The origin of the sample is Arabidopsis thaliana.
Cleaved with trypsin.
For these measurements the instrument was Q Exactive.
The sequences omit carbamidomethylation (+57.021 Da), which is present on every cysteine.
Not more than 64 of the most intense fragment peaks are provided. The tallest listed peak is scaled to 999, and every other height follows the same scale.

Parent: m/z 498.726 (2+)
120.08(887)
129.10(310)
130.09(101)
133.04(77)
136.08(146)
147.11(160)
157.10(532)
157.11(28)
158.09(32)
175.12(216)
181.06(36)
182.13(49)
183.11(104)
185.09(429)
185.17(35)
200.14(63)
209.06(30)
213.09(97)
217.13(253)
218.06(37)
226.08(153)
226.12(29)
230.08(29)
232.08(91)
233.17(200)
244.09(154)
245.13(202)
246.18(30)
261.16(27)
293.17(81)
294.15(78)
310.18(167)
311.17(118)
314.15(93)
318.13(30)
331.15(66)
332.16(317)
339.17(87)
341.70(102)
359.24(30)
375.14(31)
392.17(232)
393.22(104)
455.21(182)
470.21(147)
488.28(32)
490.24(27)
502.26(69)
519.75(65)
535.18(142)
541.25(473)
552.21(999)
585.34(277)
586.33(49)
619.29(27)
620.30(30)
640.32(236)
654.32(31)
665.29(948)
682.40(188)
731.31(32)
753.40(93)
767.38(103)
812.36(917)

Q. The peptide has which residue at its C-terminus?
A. Arginine, i.e. R.

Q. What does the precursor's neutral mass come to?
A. 995.437 Da, calculated as (m/z − 1.00728) × 2.

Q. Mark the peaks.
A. 175.12 y1, 392.17 y3, 552.21 y4, 665.29 y5, 812.36 y6, 455.21 y7 2+, 185.09 b2, 332.16 b3, 158.09 y1-NH3, 318.13 y2-NH3, 375.14 y3-NH3, 535.18 y4-NH3, 314.15 b3-H2O, 157.10 a2, 217.13 internal PF-CO, 218.06 internal CG, 233.17 internal FI-CO, 245.13 internal PF, 261.16 internal FI, 331.15 internal ICG, 120.08 F immonium, 133.04 C(cam) immonium

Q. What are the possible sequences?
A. SPFICGCR
ID confidence: 0.99

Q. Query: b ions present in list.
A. b2 and b3.

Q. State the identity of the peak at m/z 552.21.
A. What appears at m/z 552.21 is y4, namely the last 4 residues (CGCR), charge 1+.

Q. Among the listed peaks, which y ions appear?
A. y1, y3, y4, y5, y6 and y7.

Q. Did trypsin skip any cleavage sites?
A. The peptide contains none.